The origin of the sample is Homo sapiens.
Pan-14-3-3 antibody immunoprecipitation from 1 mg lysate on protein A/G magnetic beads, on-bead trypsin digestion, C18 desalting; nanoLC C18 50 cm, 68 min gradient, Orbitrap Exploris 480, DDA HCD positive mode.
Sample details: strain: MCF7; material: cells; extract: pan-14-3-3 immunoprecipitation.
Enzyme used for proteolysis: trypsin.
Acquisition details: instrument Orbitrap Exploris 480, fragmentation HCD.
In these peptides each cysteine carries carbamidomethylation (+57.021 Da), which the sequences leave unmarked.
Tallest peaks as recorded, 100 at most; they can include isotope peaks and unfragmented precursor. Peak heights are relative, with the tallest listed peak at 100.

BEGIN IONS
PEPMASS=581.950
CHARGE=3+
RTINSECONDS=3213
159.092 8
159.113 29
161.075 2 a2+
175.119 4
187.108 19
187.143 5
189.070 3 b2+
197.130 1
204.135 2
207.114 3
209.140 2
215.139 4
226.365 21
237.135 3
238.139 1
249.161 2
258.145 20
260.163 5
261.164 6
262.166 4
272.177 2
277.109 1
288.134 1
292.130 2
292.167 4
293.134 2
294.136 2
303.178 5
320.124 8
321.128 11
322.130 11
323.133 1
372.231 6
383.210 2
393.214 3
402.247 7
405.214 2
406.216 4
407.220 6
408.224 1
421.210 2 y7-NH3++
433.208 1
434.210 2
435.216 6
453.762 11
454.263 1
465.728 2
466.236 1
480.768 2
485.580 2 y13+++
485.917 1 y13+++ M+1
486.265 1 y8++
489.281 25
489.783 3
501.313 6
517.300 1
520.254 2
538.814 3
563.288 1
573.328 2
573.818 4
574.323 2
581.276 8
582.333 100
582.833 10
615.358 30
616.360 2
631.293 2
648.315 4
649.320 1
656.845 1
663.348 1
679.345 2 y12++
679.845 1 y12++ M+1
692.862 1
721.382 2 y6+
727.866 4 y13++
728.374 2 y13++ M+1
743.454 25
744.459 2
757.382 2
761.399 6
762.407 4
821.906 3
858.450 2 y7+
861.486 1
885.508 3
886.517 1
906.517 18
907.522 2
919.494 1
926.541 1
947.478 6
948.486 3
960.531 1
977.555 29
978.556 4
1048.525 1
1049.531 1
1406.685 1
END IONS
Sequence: GMTPGEAEIHFLENAK (prob. 90%)
Mods: none
Molecular formula: C76H118N20O25S
Protein: Band 4.1-like protein 1 (EPB41L1, Q9H4G0)
Location: 263-278
Order taken from the database: G1-M2, G5-E8, F11-K16
Another precursor seems to contribute: LTWLQNMAGK (2+, m/z 581.31): y2+ 204.135, b2+ 215.139, y5+ 520.254, y6+ 648.315, y7+ 761.399, y8+ 947.478, y9+ 1048.525